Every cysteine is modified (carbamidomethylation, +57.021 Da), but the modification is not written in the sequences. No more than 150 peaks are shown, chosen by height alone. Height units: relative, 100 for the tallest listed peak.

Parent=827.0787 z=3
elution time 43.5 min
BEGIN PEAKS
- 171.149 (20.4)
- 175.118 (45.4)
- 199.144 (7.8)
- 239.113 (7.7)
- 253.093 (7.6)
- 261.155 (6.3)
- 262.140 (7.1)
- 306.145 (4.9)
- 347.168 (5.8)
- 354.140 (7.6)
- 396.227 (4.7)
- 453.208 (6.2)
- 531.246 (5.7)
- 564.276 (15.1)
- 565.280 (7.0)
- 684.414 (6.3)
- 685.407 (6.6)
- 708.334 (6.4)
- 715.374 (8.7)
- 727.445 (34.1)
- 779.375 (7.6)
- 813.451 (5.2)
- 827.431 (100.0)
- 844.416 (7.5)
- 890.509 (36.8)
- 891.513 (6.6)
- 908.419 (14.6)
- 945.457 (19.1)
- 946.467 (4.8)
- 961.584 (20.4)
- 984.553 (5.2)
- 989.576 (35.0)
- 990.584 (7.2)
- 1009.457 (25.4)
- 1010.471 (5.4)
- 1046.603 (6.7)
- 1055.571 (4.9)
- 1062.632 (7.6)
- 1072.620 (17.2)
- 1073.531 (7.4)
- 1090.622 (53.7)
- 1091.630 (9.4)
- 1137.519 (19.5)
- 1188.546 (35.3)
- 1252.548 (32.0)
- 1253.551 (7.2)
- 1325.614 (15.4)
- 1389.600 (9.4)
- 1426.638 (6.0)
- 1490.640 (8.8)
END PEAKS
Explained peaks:
175.118 → y1
347.168 → y3
708.334 → y6
779.375 → y7
908.419 → y8
1009.457 → y9
1137.519 → y10
1252.548 → y11
1389.600 → y12
1490.640 → y13
727.445 → b7
890.509 → b8
989.576 → b9
1090.622 → b10
715.374 → y7-CH4SO
844.416 → y8-CH4SO
945.457 → y9-CH4SO
1188.546 → y11-CH4SO
1325.614 → y12-CH4SO
1072.620 → b10-H2O
961.584 → a9
1062.632 → a10
239.113 → internal TH
253.093 → internal HD
354.140 → internal THD
453.208 → internal VTHD
891.513 → b8 13C
946.467 → y9-CH4SO 13C
990.584 → b9 13C
1091.630 → b10 13C
1253.551 → y11 13C
Rank 1: RLGVTTVYVTHDQTEALTM(ox)GDR
Assignment confidence: almost certain, 99%
Chemical formula: C104H171N31O37S | Monoisotopic mass: 2478.2173 Da | Error: -1.2 ppm | Intensity explained: 69% | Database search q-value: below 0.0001 | Order not shown by the fragments: R1-V7, L17-M19, G20-D21

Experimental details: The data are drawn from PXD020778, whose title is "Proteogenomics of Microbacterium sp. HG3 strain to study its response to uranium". The sample comes from Microbacterium sp. Conditions of this sample: strain: HG3. The peptides result from digestion with trypsin. Measured on Q Exactive HF.